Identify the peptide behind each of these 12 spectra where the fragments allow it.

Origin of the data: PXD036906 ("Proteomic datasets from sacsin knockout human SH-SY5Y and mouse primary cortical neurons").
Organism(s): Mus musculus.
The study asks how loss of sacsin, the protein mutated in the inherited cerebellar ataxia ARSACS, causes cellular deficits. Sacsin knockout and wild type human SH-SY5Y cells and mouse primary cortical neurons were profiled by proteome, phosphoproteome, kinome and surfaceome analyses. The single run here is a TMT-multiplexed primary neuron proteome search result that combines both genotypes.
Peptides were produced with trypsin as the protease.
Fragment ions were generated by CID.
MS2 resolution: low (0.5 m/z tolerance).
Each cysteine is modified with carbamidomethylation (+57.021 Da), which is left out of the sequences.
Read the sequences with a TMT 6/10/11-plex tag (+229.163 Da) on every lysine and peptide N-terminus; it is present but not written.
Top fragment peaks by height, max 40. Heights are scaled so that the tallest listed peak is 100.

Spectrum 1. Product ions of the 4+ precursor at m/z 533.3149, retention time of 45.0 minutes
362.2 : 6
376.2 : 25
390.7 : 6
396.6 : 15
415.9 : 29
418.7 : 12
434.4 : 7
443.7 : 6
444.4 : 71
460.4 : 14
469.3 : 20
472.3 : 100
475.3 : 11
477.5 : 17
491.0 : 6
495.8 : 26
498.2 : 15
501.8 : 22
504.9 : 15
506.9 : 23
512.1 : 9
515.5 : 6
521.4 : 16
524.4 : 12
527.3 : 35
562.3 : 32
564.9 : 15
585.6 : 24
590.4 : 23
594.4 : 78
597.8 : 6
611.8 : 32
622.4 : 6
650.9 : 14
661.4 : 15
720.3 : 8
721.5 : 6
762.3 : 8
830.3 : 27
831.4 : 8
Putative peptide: LSAAEEIQGDGPKK, 99%
Fragment matches:
362.2 : 6 ?
376.2 : 25 y1
390.7 : 6 ?
396.6 : 15 y7(3+)
415.9 : 29 y3(2+) or b6(2+)
418.7 : 12 ?
434.4 : 7 y8(3+)
443.7 : 6 ?
444.4 : 71 y4(2+)
460.4 : 14 ?
469.3 : 20 ?
472.3 : 100 b7(2+)
475.3 : 11 ?
477.5 : 17 ?
491.0 : 6 ?
495.8 : 26 ?
498.2 : 15 ?
501.8 : 22 y5(2+)
504.9 : 15 ?
506.9 : 23 ?
512.1 : 9 ?
515.5 : 6 ?
521.4 : 16 ?
524.4 : 12 ?
527.3 : 35 b8-H2O(2+)
562.3 : 32 ?
564.9 : 15 b9(2+)
585.6 : 24 ?
590.4 : 23 ?
594.4 : 78 y7(2+)
597.8 : 6 ?
611.8 : 32 ?
622.4 : 6 b10(2+)
650.9 : 14 b11(2+) or y8(2+)
661.4 : 15 ?
720.3 : 8 ?
721.5 : 6 ?
762.3 : 8 ?
830.3 : 27 b6 or y3
831.4 : 8 ?

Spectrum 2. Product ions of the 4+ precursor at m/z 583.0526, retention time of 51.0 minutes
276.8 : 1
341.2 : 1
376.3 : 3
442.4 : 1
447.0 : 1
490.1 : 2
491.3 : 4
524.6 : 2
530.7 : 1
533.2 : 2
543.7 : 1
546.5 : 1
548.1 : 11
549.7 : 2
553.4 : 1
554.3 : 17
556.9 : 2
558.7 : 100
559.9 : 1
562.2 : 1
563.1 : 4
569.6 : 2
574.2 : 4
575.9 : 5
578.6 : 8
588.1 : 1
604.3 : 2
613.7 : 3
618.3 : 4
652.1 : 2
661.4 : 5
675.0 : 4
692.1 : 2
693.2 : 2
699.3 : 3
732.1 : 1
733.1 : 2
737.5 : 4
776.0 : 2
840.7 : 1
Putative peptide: RPS(+79.97)ESDKEEELDK, 60%; else RPSES(+79.97)DKEEELDK, 20%; else something else, 20%
The peaks do not settle the modification site.
Fragment matches (first sequence):
276.8 : 1 ?
341.2 : 1 ?
376.3 : 3 y1
442.4 : 1 ?
447.0 : 1 ?
490.1 : 2 ?
491.3 : 4 ?
524.6 : 2 ?
530.7 : 1 ?
533.2 : 2 ?
543.7 : 1 ?
546.5 : 1 ?
548.1 : 11 ?
549.7 : 2 ?
553.4 : 1 ?
554.3 : 17 ?
556.9 : 2 ?
558.7 : 100 precursor-H3PO4(4+)
559.9 : 1 ?
562.2 : 1 ?
563.1 : 4 ?
569.6 : 2 ?
574.2 : 4 ?
575.9 : 5 ?
578.6 : 8 precursor-H2O(4+)
588.1 : 1 ?
604.3 : 2 ?
613.7 : 3 b11(3+)
618.3 : 4 ?
652.1 : 2 b12(3+)
661.4 : 5 ?
675.0 : 4 y7(2+)
692.1 : 2 ?
693.2 : 2 ?
699.3 : 3 ?
732.1 : 1 ?
733.1 : 2 ?
737.5 : 4 ?
776.0 : 2 ?
840.7 : 1 ?

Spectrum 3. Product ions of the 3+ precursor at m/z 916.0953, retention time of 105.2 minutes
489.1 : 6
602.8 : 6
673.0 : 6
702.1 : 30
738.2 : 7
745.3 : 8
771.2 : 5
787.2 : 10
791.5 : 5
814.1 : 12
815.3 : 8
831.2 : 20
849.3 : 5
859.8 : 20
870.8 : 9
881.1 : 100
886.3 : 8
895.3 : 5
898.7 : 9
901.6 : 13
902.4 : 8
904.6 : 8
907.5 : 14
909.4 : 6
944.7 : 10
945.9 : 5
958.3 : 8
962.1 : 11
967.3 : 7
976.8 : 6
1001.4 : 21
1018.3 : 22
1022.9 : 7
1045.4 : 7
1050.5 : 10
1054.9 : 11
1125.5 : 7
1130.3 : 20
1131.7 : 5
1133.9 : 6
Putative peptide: LCDFGSASHVADNDIT(+79.97)PYLVSR, 45%; else LCDFGSASHVADNDITPYLVS(+79.97)R, 35%; else something else, 20%
The peaks do not settle the modification site.
Fragment matches (first sequence):
489.1 : 6 ?
602.8 : 6 b9(2+)
673.0 : 6 ?
702.1 : 30 ?
738.2 : 7 ?
745.3 : 8 b12(2+)
771.2 : 5 ?
787.2 : 10 ?
791.5 : 5 y14-H3PO4(2+)
814.1 : 12 ?
815.3 : 8 ?
831.2 : 20 ?
849.3 : 5 ?
859.8 : 20 b14(2+)
870.8 : 9 ?
881.1 : 100 ?
886.3 : 8 ?
895.3 : 5 ?
898.7 : 9 ?
901.6 : 13 ?
902.4 : 8 ?
904.6 : 8 ?
907.5 : 14 b15-H2O(2+)
909.4 : 6 b6
944.7 : 10 ?
945.9 : 5 ?
958.3 : 8 b16-H3PO4(2+)
962.1 : 11 ?
967.3 : 7 ?
976.8 : 6 ?
1001.4 : 21 ?
1018.3 : 22 ?
1022.9 : 7 ?
1045.4 : 7 ?
1050.5 : 10 ?
1054.9 : 11 ?
1125.5 : 7 y9-H2O
1130.3 : 20 ?
1131.7 : 5 ?
1133.9 : 6 ?

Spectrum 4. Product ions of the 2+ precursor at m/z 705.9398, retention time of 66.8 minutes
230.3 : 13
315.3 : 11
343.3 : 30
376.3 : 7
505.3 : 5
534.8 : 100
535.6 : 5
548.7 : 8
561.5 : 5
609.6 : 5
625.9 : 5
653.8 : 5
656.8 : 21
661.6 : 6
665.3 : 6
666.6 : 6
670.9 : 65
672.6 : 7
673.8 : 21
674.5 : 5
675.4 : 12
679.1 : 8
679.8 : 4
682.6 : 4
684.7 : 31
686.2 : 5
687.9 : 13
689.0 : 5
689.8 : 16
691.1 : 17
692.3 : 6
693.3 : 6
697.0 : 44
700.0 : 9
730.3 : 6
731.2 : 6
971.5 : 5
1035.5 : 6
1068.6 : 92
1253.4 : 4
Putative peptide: LPPQQIEK, 65%; else something else, 35%
Fragment matches:
230.3 : 13 ?
315.3 : 11 a1
343.3 : 30 b1
376.3 : 7 y1
505.3 : 5 y2
534.8 : 100 y7(2+)
535.6 : 5 ?
548.7 : 8 ?
561.5 : 5 ?
609.6 : 5 ?
625.9 : 5 ?
653.8 : 5 ?
656.8 : 21 ?
661.6 : 6 ?
665.3 : 6 ?
666.6 : 6 ?
670.9 : 65 ?
672.6 : 7 ?
673.8 : 21 ?
674.5 : 5 ?
675.4 : 12 ?
679.1 : 8 ?
679.8 : 4 ?
682.6 : 4 ?
684.7 : 31 ?
686.2 : 5 ?
687.9 : 13 ?
689.0 : 5 ?
689.8 : 16 ?
691.1 : 17 ?
692.3 : 6 ?
693.3 : 6 ?
697.0 : 44 precursor-H2O(2+)
700.0 : 9 ?
730.3 : 6 ?
731.2 : 6 ?
971.5 : 5 y6
1035.5 : 6 b7
1068.6 : 92 y7
1253.4 : 4 ?

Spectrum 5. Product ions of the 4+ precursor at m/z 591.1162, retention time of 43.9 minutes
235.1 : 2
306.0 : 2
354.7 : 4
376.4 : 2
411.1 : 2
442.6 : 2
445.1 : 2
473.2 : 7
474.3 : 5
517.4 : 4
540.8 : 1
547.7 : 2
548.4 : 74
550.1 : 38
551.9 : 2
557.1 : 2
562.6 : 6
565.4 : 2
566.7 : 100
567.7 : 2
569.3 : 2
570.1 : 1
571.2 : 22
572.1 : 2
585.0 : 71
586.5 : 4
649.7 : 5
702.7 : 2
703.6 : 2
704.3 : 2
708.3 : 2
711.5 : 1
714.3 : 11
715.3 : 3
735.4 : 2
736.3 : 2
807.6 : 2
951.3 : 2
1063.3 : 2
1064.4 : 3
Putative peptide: no reliable match

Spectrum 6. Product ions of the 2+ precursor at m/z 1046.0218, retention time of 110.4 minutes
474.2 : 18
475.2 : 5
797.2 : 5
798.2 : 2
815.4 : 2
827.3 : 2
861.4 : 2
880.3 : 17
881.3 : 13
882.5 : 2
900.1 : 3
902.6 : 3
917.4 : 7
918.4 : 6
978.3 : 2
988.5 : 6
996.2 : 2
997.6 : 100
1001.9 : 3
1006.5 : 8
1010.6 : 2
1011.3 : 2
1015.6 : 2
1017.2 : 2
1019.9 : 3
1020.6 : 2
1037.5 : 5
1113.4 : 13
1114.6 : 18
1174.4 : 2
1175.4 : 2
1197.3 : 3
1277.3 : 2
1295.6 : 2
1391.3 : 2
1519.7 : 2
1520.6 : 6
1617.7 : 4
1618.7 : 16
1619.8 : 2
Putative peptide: EDPLLT(+79.97)PVPASENPFR, 90%
Fragment matches:
474.2 : 18 b2
475.2 : 5 b2 isotope
797.2 : 5 b5
798.2 : 2 b5 isotope
815.4 : 2 ?
827.3 : 2 ?
861.4 : 2 ?
880.3 : 17 b6-H3PO4
881.3 : 13 ?
882.5 : 2 ?
900.1 : 3 ?
902.6 : 3 ?
917.4 : 7 y8
918.4 : 6 ?
978.3 : 2 b6
988.5 : 6 ?
996.2 : 2 ?
997.6 : 100 ?
1001.9 : 3 ?
1006.5 : 8 ?
1010.6 : 2 ?
1011.3 : 2 ?
1015.6 : 2 ?
1017.2 : 2 ?
1019.9 : 3 ?
1020.6 : 2 ?
1037.5 : 5 ?
1113.4 : 13 y10
1114.6 : 18 ?
1174.4 : 2 b8
1175.4 : 2 ?
1197.3 : 3 ?
1277.3 : 2 y11-NH3
1295.6 : 2 ?
1391.3 : 2 ?
1519.7 : 2 y14-H3PO4
1520.6 : 6 y13
1617.7 : 4 y14
1618.7 : 16 ?
1619.8 : 2 ?

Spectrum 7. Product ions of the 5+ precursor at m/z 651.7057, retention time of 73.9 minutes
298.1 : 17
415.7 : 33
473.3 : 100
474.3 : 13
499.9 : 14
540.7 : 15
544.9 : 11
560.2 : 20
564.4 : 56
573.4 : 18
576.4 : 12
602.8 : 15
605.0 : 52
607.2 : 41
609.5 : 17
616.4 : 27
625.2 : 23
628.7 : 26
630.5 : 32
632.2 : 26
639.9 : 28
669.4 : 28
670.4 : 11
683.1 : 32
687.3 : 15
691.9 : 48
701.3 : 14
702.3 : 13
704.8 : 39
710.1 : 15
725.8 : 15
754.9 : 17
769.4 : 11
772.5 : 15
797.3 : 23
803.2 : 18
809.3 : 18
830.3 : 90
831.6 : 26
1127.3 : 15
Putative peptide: EAAEAEPAEPSS(+79.97)PAAEAEGASASSTSSPK, 55%; else EAAEAEPAEPS(+79.97)SPAAEAEGASASSTSSPK, 15%; else EAAEAEPAEPSSPAAEAEGASASSTSS(+79.97)PK, 5%; else something else, 25%
The peaks do not settle the modification site.
Fragment matches (first sequence):
298.1 : 17 ?
415.7 : 33 b6(2+)
473.3 : 100 y2
474.3 : 13 y2 isotope
499.9 : 14 b8(2+)
540.7 : 15 ?
544.9 : 11 ?
560.2 : 20 y3
564.4 : 56 b9(2+)
573.4 : 18 ?
576.4 : 12 y10(2+)
602.8 : 15 ?
605.0 : 52 y11(2+)
607.2 : 41 ?
609.5 : 17 ?
616.4 : 27 ?
625.2 : 23 ?
628.7 : 26 ?
630.5 : 32 b4
632.2 : 26 precursor-H3PO4(5+)
639.9 : 28 ?
669.4 : 28 y12(2+)
670.4 : 11 ?
683.1 : 32 ?
687.3 : 15 ?
691.9 : 48 ?
701.3 : 14 b5
702.3 : 13 ?
704.8 : 39 y13(2+)
710.1 : 15 ?
725.8 : 15 ?
754.9 : 17 ?
769.4 : 11 y14(2+)
772.5 : 15 ?
797.3 : 23 ?
803.2 : 18 ?
809.3 : 18 ?
830.3 : 90 b6
831.6 : 26 y16-H2O(2+)
1127.3 : 15 b9

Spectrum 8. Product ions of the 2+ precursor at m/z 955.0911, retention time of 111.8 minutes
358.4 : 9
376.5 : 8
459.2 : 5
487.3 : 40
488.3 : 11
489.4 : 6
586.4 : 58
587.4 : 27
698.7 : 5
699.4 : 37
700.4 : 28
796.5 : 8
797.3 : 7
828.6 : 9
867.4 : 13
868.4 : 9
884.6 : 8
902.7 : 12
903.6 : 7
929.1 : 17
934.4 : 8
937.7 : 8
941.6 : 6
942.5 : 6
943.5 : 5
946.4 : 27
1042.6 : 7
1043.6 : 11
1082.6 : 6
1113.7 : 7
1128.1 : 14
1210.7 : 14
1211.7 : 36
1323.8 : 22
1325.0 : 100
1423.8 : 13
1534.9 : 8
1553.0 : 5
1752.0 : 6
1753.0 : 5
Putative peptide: QEVPLATLEPLLK, 99%
Fragment matches:
358.4 : 9 b1 or y1-H2O
376.5 : 8 y1
459.2 : 5 a2
487.3 : 40 b2
488.3 : 11 b2 isotope
489.4 : 6 ?
586.4 : 58 b3
587.4 : 27 b3 isotope
698.7 : 5 ?
699.4 : 37 y4
700.4 : 28 ?
796.5 : 8 b5
797.3 : 7 ?
828.6 : 9 y5
867.4 : 13 b6
868.4 : 9 b6 isotope
884.6 : 8 ?
902.7 : 12 ?
903.6 : 7 ?
929.1 : 17 ?
934.4 : 8 ?
937.7 : 8 ?
941.6 : 6 y6
942.5 : 6 ?
943.5 : 5 ?
946.4 : 27 ?
1042.6 : 7 y7
1043.6 : 11 ?
1082.6 : 6 ?
1113.7 : 7 y8
1128.1 : 14 ?
1210.7 : 14 b9
1211.7 : 36 ?
1323.8 : 22 y10
1325.0 : 100 ?
1423.8 : 13 ?
1534.9 : 8 y12-NH3
1553.0 : 5 ?
1752.0 : 6 ?
1753.0 : 5 ?

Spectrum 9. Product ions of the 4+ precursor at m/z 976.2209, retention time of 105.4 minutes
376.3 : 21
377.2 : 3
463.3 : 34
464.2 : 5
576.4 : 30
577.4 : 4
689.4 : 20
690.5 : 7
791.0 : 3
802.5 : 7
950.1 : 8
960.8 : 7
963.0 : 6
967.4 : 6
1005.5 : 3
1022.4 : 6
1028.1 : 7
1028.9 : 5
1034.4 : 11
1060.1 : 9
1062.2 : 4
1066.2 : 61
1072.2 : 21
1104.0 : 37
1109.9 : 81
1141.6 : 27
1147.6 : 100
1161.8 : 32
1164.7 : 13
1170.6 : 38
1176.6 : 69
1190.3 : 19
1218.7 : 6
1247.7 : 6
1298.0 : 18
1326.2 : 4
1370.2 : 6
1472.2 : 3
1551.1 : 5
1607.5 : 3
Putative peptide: ECENCDCLQGFQLTHSLGGGTGSGM(+15.99)GTLLISK, 90%
Fragment matches:
376.3 : 21 y1
377.2 : 3 y1 isotope
463.3 : 34 y2
464.2 : 5 y2 isotope
576.4 : 30 y3
577.4 : 4 y3 isotope
689.4 : 20 y4
690.5 : 7 y4 isotope
791.0 : 3 y15(2+)
802.5 : 7 y5
950.1 : 8 y26-H2O(3+) or y26-NH3(3+)
960.8 : 7 ?
963.0 : 6 ?
967.4 : 6 ?
1005.5 : 3 ?
1022.4 : 6 ?
1028.1 : 7 ?
1028.9 : 5 ?
1034.4 : 11 ?
1060.1 : 9 ?
1062.2 : 4 ?
1066.2 : 61 ?
1072.2 : 21 ?
1104.0 : 37 ?
1109.9 : 81 ?
1141.6 : 27 ?
1147.6 : 100 y9-NH3
1161.8 : 32 b17(2+)
1164.7 : 13 y9
1170.6 : 38 ?
1176.6 : 69 ?
1190.3 : 19 b18(2+)
1218.7 : 6 b19(2+)
1247.7 : 6 ?
1298.0 : 18 b21(2+)
1326.2 : 4 b22(2+)
1370.2 : 6 ?
1472.2 : 3 ?
1551.1 : 5 b27(2+)
1607.5 : 3 ?

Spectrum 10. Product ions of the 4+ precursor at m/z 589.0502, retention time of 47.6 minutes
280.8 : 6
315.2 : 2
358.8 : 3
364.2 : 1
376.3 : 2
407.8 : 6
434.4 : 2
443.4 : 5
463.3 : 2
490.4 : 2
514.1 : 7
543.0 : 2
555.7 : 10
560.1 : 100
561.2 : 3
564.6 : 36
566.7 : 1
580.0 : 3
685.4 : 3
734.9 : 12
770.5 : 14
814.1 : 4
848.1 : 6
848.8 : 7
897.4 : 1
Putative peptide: GEATAERPGEAAVASS(+79.97)PSK, 90%
Fragment matches:
280.8 : 6 y3(2+)
315.2 : 2 ?
358.8 : 3 y5-H3PO4(2+)
364.2 : 1 ?
376.3 : 2 ?
407.8 : 6 y5(2+)
434.4 : 2 ?
443.4 : 5 ?
463.3 : 2 y2
490.4 : 2 ?
514.1 : 7 ?
543.0 : 2 ?
555.7 : 10 y9-NH3(2+)
560.1 : 100 y3
561.2 : 3 y3 isotope
564.6 : 36 precursor-H3PO4(4+)
566.7 : 1 ?
580.0 : 3 ?
685.4 : 3 b12(2+)
734.9 : 12 b13(2+)
770.5 : 14 b14(2+)
814.1 : 4 ?
848.1 : 6 ?
848.8 : 7 b16-H3PO4(2+)
897.4 : 1 ?

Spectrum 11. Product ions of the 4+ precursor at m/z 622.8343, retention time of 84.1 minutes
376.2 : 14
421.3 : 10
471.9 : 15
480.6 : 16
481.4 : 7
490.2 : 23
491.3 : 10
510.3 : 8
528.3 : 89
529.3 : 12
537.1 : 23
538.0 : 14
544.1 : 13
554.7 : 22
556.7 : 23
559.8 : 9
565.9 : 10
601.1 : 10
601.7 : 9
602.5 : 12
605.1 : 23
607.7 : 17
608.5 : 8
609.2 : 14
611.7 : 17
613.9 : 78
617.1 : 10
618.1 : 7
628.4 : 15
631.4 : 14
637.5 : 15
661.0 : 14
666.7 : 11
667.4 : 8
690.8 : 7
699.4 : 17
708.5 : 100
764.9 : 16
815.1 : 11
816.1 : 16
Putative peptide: ITQSSLTICFPEYTGANK, 90%
Fragment matches:
376.2 : 14 y1
421.3 : 10 ?
471.9 : 15 ?
480.6 : 16 ?
481.4 : 7 ?
490.2 : 23 y2
491.3 : 10 ?
510.3 : 8 ?
528.3 : 89 ?
529.3 : 12 ?
537.1 : 23 ?
538.0 : 14 ?
544.1 : 13 ?
554.7 : 22 ?
556.7 : 23 ?
559.8 : 9 ?
565.9 : 10 ?
601.1 : 10 ?
601.7 : 9 ?
602.5 : 12 ?
605.1 : 23 ?
607.7 : 17 ?
608.5 : 8 ?
609.2 : 14 ?
611.7 : 17 ?
613.9 : 78 ?
617.1 : 10 ?
618.1 : 7 ?
628.4 : 15 y9(2+)
631.4 : 14 ?
637.5 : 15 ?
661.0 : 14 ?
666.7 : 11 ?
667.4 : 8 ?
690.8 : 7 b10(2+)
699.4 : 17 ?
708.5 : 100 y10(2+)
764.9 : 16 y11(2+)
815.1 : 11 ?
816.1 : 16 ?

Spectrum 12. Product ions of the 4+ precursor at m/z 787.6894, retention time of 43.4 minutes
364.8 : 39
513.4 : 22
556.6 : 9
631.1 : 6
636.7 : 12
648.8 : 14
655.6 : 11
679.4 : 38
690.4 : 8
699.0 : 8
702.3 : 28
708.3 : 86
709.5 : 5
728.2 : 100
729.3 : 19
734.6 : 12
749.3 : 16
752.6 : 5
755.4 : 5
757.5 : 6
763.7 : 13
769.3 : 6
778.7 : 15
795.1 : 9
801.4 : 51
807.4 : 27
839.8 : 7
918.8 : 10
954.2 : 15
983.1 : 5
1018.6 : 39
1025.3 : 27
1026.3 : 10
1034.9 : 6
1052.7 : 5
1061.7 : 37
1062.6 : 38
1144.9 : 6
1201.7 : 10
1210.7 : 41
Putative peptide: KTGSPGGPGVGGSPGGGAAGASPSLPPSAK, 90%
Fragment matches:
364.8 : 39 y5(2+)
513.4 : 22 y8(2+) or b7-H2O(2+)
556.6 : 9 ?
631.1 : 6 ?
636.7 : 12 ?
648.8 : 14 b10(2+)
655.6 : 11 ?
679.4 : 38 ?
690.4 : 8 ?
699.0 : 8 ?
702.3 : 28 ?
708.3 : 86 ?
709.5 : 5 ?
728.2 : 100 y5
729.3 : 19 y5 isotope
734.6 : 12 ?
749.3 : 16 y15(2+) or b13(2+)
752.6 : 5 ?
755.4 : 5 ?
757.5 : 6 ?
763.7 : 13 ?
769.3 : 6 ?
778.7 : 15 ?
795.1 : 9 ?
801.4 : 51 ?
807.4 : 27 ?
839.8 : 7 ?
918.8 : 10 b18(2+)
954.2 : 15 ?
983.1 : 5 b20(2+)
1018.6 : 39 b21(2+)
1025.3 : 27 ?
1026.3 : 10 ?
1034.9 : 6 ?
1052.7 : 5 ?
1061.7 : 37 ?
1062.6 : 38 b22(2+)
1144.9 : 6 ?
1201.7 : 10 b25-H2O(2+)
1210.7 : 41 b25(2+)